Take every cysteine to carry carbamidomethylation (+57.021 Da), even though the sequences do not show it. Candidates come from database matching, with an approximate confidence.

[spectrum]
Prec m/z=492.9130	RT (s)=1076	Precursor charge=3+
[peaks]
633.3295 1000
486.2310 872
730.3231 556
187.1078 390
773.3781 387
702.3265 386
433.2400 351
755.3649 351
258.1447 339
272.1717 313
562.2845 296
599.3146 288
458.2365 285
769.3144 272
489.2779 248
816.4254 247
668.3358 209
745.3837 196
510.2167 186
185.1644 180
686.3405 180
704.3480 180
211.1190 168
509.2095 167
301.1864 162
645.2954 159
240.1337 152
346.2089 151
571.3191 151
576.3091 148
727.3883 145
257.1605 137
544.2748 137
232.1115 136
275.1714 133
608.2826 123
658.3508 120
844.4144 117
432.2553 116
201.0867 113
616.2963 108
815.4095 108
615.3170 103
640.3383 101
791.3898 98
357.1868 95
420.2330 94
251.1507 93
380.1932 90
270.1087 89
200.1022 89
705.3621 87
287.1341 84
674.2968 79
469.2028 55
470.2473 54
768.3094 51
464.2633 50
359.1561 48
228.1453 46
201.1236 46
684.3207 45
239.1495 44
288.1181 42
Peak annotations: AQ internal = 200.1022, AE internal = 201.0867, LS internal = 201.1236, b2-NH3 = 211.1190, b2 = 228.1453, y2-H2O = 257.1605, y2-NH3 = 258.1447, AES-H2O internal = 270.1087, y2 = 275.1714, SAQ internal = 287.1341, AES internal = 288.1181, y3 = 346.2089, b3 = 357.1868, SAAE internal = 359.1561, y4 = 433.2400, a4 = 458.2365, b4-NH3 = 469.2028, b4 = 486.2310, y5-H2O = 544.2748, y5 = 562.2845, a5 = 571.3191, b5 = 599.3146, y6-NH3 = 616.2963, a6 = 658.3508, b6-H2O = 668.3358, b6 = 686.3405, a7 = 745.3837, b7-H2O = 755.3649, b7 = 773.3781, y8 = 791.3898, a8 = 816.4254, b8 = 844.4144
Possible peptides:
- AREELSSAAESAQK 99%
Chemical formula: C59H101N19O25
Calculated mass: 1475.7216 Da
Precursor mass error: -3.0 ppm
Matched intensity: 50%
Backbone bonds with an ion: 11 of 13
Neutral mass: 1475.717 Da
Order taken from the database: A1-R2, Q13-K14

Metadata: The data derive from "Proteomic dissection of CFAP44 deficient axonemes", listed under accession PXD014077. The biological material was derived from Leishmania mexicana MHOM/GT/2001/U1103. Sample conditions: strain: MHOM/GT/2001/U1103 Cas9 T7; material: flagellar skeletons (axonemes) of promastigotes; genotype: parental (Cas9 T7); extract: detergent- and salt-insoluble flagellar skeleton fraction. Digestion enzyme: trypsin. Spectra from Q Exactive, fragmentation method HCD.